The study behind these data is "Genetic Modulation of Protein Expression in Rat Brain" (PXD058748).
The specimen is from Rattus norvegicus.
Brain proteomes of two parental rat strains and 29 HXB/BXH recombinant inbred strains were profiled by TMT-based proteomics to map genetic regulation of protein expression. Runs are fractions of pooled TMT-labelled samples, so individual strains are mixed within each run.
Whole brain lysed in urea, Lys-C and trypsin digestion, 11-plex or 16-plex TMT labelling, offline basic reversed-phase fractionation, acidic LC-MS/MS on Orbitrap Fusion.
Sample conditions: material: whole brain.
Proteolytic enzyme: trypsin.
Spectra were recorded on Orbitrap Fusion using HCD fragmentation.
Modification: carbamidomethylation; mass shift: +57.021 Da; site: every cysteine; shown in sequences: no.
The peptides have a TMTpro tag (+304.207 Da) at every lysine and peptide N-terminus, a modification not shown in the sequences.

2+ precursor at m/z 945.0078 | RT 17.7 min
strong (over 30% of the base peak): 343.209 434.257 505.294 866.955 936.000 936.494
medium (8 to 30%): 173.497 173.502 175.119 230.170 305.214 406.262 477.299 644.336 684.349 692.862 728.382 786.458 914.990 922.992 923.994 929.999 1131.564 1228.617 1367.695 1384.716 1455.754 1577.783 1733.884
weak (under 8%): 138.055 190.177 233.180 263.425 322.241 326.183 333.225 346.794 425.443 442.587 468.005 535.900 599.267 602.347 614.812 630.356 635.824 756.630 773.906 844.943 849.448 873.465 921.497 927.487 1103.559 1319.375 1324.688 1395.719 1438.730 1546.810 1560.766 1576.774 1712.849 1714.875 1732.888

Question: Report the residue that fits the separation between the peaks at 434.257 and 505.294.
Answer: The interval measures 71.037 and matches alanine (A), residue mass 71.037.

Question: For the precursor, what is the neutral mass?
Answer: It comes to 1888.001 Da, via (m/z − 1.00728) × 2.

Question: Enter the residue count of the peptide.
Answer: 15 residues long.

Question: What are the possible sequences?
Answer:
1) EAPPSSTESSIRPAR (near certain, 99%)

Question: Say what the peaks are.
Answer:
| m/z | ion |
|---|---|
| 175.119 | y1 |
| 305.214 | intact tag |
| 326.183 | y3-NH3 |
| 343.209 | y3 |
| 406.262 | a1 |
| 434.257 | b1 |
| 477.299 | a2 |
| 505.294 | b2 |
| 599.267 | internal PPSSTE |
| 602.347 | b3 |
| 635.824 | y12-NH3++ |
| 644.336 | y12++ |
| 684.349 | y13-NH3++ |
| 692.862 | y13++ |
| 728.382 | y14++ |
| 773.906 | b12++ |
| 786.458 | y7 |
| 873.465 | b6 |
| 936.000 | p-H2O++ |
| 936.494 | p-NH3++ |
| 1103.559 | b8 |
| 1367.695 | y13-NH3 |
| 1384.716 | y13 |
| 1438.730 | y14-NH3 |
| 1455.754 | y14 |
| 1546.810 | b12 |

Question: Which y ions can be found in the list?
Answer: y1, y3, y7, y12, y13 and y14.

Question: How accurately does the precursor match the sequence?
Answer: Theory gives m/z 945.0060; the error is then +1.9 ppm.

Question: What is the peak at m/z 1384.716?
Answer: The annotation at m/z 1384.716 is y13, which stands for the last 13 residues (PPSSTESSIRPAR), charge 1+.

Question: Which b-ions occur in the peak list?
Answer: b1, b2, b3, b6, b8 and b12.